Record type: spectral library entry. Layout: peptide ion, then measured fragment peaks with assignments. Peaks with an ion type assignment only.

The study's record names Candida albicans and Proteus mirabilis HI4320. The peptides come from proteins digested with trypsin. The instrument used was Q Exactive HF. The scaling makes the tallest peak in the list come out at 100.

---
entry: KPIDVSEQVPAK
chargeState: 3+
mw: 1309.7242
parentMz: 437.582
productMz: [129.102, 130.086, 147.113, 200.138, 201.123, 218.150, 226.154, 297.191, 315.202, 321.228, 326.171, 339.238, 345.140, 397.247, 414.271, 425.240, 454.265, 525.303, 553.334, 622.359, 640.368, 769.406]
ab: [42, 25, 48, 9, 8, 30, 11, 6, 100, 12, 29, 13, 5, 6, 15, 7, 30, 9, 25, 11, 8, 7]
ann: ["y1-H2O", "y1-NH3", "y1", "y2-H2O", "y2-NH3", "y2", "b2", "y3-H2O", "y3", "b3-H2O", "PID internal", "b3", "SEQ internal", "y4-NH3", "y4", "PIDV internal", "b4", "y5-NH3", "b5", "b6-H2O", "b6", "b7"]
Confidence: confident

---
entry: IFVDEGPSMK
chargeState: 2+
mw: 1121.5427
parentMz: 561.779
productMz: [120.081, 127.087, 129.103, 130.087, 147.113, 155.081, 157.097, 167.081, 185.093, 187.108, 215.102, 219.150, 224.103, 233.165, 242.114, 245.078, 247.145, 261.129, 261.160, 278.154, 298.122, 302.098, 316.134, 347.177, 362.171, 365.184, 373.155, 401.166, 444.227, 462.239, 501.252, 519.261, 630.292, 648.303, 745.323, 763.329, 862.398, 1009.460]
ab: [100, 2, 4, 2, 5, 4, 3, 4, 4, 1, 4, 12, 5, 69, 7, 4, 2, 1, 24, 12, 4, 6, 2, 1, 2, 5, 2, 1, 4, 22, 3, 35, 9, 24, 3, 30, 28, 10]
ann: ["imm F", "GP-CO internal", "y1-H2O", "y1-NH3", "y1", "GP internal", "PS-CO internal", "PS-H2O internal", "PS internal", "VD-CO internal", "VD internal", "FV-CO internal", "GPS-H2O internal", "a2", "GPS internal", "DE internal", "FV internal", "y2-NH3", "b2", "y2", "PSM-H2O internal", "DEG internal", "PSM internal", "y3-H2O", "FVD internal", "y3", "GPSM internal", "VDEG internal", "y4-H2O", "y4", "y5-H2O", "y5", "y6-H2O", "y6", "y7-H2O", "y7", "y8", "y9"]
Confidence: confident